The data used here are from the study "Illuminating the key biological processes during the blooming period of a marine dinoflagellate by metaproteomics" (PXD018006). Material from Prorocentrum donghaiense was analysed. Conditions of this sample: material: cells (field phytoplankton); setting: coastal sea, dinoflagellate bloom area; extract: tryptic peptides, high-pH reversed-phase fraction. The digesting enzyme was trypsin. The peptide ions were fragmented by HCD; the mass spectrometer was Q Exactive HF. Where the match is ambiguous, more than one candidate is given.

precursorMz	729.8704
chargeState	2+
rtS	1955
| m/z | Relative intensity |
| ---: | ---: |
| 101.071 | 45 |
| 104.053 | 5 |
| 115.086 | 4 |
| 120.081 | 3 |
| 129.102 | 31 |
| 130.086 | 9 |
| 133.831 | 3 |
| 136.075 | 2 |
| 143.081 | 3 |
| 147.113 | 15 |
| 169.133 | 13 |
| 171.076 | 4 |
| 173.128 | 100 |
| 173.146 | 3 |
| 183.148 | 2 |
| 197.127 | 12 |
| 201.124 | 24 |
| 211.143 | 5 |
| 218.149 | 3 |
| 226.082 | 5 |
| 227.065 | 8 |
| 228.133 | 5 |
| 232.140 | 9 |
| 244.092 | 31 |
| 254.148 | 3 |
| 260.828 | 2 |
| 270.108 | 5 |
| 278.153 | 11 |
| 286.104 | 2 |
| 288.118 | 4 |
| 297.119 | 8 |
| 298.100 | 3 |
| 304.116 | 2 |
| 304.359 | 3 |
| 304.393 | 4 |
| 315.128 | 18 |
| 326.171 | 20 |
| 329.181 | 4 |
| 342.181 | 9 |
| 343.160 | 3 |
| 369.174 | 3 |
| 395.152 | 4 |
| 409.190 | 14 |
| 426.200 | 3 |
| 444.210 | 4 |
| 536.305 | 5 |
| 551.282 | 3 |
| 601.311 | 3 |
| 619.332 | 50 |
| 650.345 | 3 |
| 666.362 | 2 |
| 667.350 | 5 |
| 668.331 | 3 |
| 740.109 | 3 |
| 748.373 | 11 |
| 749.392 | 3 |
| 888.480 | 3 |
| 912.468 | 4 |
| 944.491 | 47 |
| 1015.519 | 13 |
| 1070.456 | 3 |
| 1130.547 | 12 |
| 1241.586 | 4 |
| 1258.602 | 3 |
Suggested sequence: TVQDAPVEPIMMK
Match confidence: 0.99
Other possibilities: nothing close
Mods: none | Precursor error: +0.3 ppm | Cleavages seen: 9 of 12 | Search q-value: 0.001 | Measured neutral mass: 1457.726 Da | Residues whose order the peaks leave open: T1-V2, P6-V7, P9-I10
Explained peaks:
101.071  Q immonium
104.053  M immonium
129.102  y1-H2O
130.086  y1-NH3
147.113  y1
169.133  internal PV-CO
173.128  a2
183.148  internal PI-CO
197.127  internal PV
201.124  b2
211.143  internal PI
228.133  internal VQ
244.092  internal QD
278.153  y2
315.128  internal QDA
326.171  internal PVE
329.181  b3
342.181  internal PIM
343.160  internal VQD
409.190  y3
426.200  b4-H2O
444.210  b4
536.305  internal PVEPI
619.332  y5
667.350  internal PVEPIM
748.373  y6
944.491  y8
1015.519  y9
1130.547  y10
1241.586  y11-NH3
1258.602  y11